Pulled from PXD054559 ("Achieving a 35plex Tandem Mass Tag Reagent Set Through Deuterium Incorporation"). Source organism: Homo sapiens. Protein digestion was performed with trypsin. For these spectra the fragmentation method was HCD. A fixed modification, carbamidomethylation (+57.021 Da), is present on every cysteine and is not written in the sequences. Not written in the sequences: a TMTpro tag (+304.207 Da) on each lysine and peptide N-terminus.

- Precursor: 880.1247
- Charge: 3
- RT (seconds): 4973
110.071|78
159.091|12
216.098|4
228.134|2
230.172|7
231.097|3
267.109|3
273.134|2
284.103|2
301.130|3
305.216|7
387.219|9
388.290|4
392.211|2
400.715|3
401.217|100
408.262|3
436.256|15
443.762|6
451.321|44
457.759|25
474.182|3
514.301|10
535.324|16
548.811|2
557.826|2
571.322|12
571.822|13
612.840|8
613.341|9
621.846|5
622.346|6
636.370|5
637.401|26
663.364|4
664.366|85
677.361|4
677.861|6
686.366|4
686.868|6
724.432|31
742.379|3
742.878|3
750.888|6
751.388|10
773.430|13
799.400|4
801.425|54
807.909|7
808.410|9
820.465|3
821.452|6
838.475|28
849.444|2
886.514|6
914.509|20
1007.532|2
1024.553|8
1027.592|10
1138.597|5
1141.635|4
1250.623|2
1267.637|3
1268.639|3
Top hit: MVEHILNTEENWNSWK - 0.99
PTMs: only the fixed ones | Monoisotopic mass: 2637.3507 Da | Share of listed intensity explained: 95% | Cleavages seen: 15 of 15 | Source protein: THO complex subunit 1 (THOC1, Q96FV9) | Observed mass: 2637.352 Da
Interpreted peaks: 401.217 -> b4^2, 664.366 -> b3, 110.071 -> imm. H, 801.425 -> b4, 451.321 -> y1, 724.432 -> y3, 838.475 -> y4, 637.401 -> y2, 457.759 -> b5^2, 914.509 -> b5, 535.324 -> b2, 436.256 -> b1, 773.430 -> a4, 571.822 -> b7^2 isotope, 571.322 -> b7^2, 159.091 -> imm. W, 1027.592 -> b6, 751.388 -> b10^2 isotope, 514.301 -> b6^2, 613.341 -> b8-H2O^2 isotope, 808.410 -> b11^2 isotope, 612.840 -> b8-H2O^2, 1024.553 -> y5, 305.216 -> whole tag, 807.909 -> b11^2, 686.868 -> b9^2 isotope, 821.452 -> y4-NH3, 750.888 -> b10^2, 677.861 -> b9-H2O^2 isotope, 622.346 -> b8^2 isotope, 886.514 -> a5, 621.846 -> b8^2, 1138.597 -> y6, 636.370 -> a3, 1141.635 -> b7, 686.366 -> b9^2, 216.098 -> int NT, 799.400 -> b11-NH3^2, 677.361 -> b9-H2O^2, 267.109 -> int EH, 742.878 -> b10-NH3^2 isotope, 1268.639 -> y7 isotope, 742.379 -> b10-NH3^2, 474.182 -> int NTEE, 820.465 -> y4-H2O, 1267.637 -> y7, 301.130 -> int NW, 231.097 -> int TE, 408.262 -> a1, 1250.623 -> y7-NH3, 273.134 -> int NW-CO, 228.134 -> int LN, 1007.532 -> y5-NH3, 392.211 -> b4-H2O^2